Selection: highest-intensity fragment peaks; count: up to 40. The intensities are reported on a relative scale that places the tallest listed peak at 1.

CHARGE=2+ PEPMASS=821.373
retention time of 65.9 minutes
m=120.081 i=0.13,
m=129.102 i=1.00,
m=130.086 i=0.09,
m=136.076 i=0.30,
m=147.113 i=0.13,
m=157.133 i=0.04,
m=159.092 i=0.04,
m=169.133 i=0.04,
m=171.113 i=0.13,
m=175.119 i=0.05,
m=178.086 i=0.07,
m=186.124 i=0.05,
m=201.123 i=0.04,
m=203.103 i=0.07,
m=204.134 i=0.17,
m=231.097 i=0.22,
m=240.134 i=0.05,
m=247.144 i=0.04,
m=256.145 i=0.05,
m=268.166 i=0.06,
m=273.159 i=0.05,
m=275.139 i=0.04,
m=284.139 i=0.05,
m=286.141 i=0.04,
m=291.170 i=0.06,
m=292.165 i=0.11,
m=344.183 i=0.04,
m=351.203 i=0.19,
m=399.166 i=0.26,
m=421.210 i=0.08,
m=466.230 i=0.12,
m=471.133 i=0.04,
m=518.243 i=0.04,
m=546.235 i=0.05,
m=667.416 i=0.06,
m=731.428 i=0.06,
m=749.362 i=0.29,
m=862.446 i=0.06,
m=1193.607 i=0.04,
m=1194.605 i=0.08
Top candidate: YKEEDDLPWDFGK, 99%
Molecular formula: C76H104N16O25 | Monoisotopic mass: 1640.7359 Da | Bond coverage: 8 of 12 | Source protein: Methyltransferase type 11 domain-containing protein (TDE_0493, Q73QF0) | Protein positions: 31-43 | Species: Treponema denticola | Measured neutral mass: 1640.731 Da
Fragment annotation:
m=120.081 i=0.13 "immonium F",
m=129.102 i=1.00 "y1-H2O",
m=130.086 i=0.09 "y1-NH3",
m=136.076 i=0.30 "immonium Y",
m=147.113 i=0.13 "y1",
m=157.133 i=0.04 "unknown",
m=159.092 i=0.04 "immonium W",
m=169.133 i=0.04 "unknown",
m=171.113 i=0.13 "unknown",
m=175.119 i=0.05 "unknown",
m=178.086 i=0.07 "unknown",
m=186.124 i=0.05 "y2-H2O",
m=201.123 i=0.04 "unknown",
m=203.103 i=0.07 "unknown",
m=204.134 i=0.17 "y2",
m=231.097 i=0.22 "unknown",
m=240.134 i=0.05 "unknown",
m=247.144 i=0.04 "unknown",
m=256.145 i=0.05 "unknown",
m=268.166 i=0.06 "unknown",
m=273.159 i=0.05 "unknown",
m=275.139 i=0.04 "b2-NH3",
m=284.139 i=0.05 "unknown",
m=286.141 i=0.04 "unknown",
m=291.170 i=0.06 "unknown",
m=292.165 i=0.11 "b2",
m=344.183 i=0.04 "unknown",
m=351.203 i=0.19 "y3",
m=399.166 i=0.26 "int(PWD)",
m=421.210 i=0.08 "b3",
m=466.230 i=0.12 "y4",
m=471.133 i=0.04 "unknown",
m=518.243 i=0.04 "unknown",
m=546.235 i=0.05 "int(PWDF)",
m=667.416 i=0.06 "unknown",
m=731.428 i=0.06 "unknown",
m=749.362 i=0.29 "y6",
m=862.446 i=0.06 "y7",
m=1193.607 i=0.04 "unknown",
m=1194.605 i=0.08 "unknown"

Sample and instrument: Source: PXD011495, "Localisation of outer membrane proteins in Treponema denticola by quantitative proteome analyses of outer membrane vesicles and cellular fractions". The sample originates from Treponema denticola ATCC 35405. The sample: strain: ATCC 35405. Protease: trypsin. Tandem mass spectra were obtained on Q Exactive.